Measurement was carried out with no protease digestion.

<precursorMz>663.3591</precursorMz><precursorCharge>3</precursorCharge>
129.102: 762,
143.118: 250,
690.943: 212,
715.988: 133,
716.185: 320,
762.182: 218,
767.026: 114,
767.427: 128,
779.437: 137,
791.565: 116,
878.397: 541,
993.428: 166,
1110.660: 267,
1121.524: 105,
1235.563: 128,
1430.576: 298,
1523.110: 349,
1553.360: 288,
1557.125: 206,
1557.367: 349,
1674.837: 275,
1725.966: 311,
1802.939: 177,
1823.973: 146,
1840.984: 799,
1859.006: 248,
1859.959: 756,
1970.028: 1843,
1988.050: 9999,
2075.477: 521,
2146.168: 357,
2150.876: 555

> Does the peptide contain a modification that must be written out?
No, none.

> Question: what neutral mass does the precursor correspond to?
Subtract 1.00728 from the m/z and multiply the result by 3: 1987.055 Da.

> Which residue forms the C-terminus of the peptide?
E = glutamate.

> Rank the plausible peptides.
1) KGKNVLINKDIRCKDDE (0.99)

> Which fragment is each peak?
{"1988.050": "prec", "1840.984": "b16", "1859.959": "y16", "878.397": "y7", "1725.966": "b15", "1674.837": "y14", "1110.660": "b10", "1802.939": "y15", "993.428": "y8", "1823.973": "b16-NH3", "1235.563": "y10", "1121.524": "y9"}

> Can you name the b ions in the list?
b10, b15 and b16.

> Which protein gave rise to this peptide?
Calreticulin (CALR, P52193), residues 151 to 167.